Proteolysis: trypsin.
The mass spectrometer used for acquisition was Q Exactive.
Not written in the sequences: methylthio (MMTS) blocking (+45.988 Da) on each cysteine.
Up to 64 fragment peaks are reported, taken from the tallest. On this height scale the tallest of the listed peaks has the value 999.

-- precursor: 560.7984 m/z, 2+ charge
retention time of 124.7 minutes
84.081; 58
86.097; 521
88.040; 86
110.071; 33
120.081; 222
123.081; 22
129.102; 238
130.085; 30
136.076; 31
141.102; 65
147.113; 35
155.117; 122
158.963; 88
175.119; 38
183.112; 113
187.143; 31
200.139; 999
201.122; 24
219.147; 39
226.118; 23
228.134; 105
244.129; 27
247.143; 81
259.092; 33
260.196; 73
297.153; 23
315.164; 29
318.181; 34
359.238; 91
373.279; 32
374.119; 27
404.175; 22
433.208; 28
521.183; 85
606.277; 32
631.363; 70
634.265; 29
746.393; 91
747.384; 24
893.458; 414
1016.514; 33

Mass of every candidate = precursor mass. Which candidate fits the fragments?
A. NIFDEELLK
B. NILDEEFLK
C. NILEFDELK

A, which is NIFDEELLK. Count of matched b and y ions: 7 for A, 4 for B and 4 for C.

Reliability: 0.99
Ions assigned: a2 200.14, imm. L/I 86.10, y7 893.46, y1-H2O 129.10, imm. F 120.08, b2 228.13, y6 746.39, imm. D 88.04, int FDEE 521.18, y2 260.20, y5 631.36, imm. K-NH3 84.08, y1 147.11, int EE 259.09, y3 373.28, y1-NH3 130.09, int DEE 374.12